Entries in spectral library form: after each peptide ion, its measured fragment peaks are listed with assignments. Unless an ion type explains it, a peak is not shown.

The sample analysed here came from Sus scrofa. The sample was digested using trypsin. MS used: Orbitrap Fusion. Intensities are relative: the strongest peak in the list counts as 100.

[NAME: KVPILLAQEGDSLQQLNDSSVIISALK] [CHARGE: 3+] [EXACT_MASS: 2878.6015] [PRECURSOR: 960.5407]
mz	intensity	annotation
200.102	6	AQ internal
227.175	7	IL internal
228.134	11	LN internal
228.171	11	b2
242.150	6	LQ internal
257.124	7	QQ internal
324.230	17	b6-NH3^2
331.234	9	y3
418.267	45	y4
437.314	15	PILL internal
508.352	8	PILLA internal
531.349	27	y5
551.392	13	b5
644.433	26	y6
664.475	20	b6
685.388	8	y13-H2O^2
735.509	11	b7
743.510	8	y7
746.924	9	b14^2
749.410	7	y14-H2O^2
749.917	9	y14-NH3^2
801.952	8	b15-H2O^2
810.953	20	b15^2
830.536	11	y8
831.544	11	y8 iso1
863.570	13	b8
867.488	12	b16^2
917.567	28	y9
992.609	9	b9
1032.597	36	y10
1129.619	11	y11-NH3
1146.638	100	y11
1164.663	12	b11
1233.684	11	b12-H2O
1242.693	9	y12-NH3
1251.689	21	b12
1259.723	49	y12
1364.777	33	b13
1370.758	18	y13-NH3
1387.781	30	y13
1492.835	17	b14
Estimated confidence: 0.99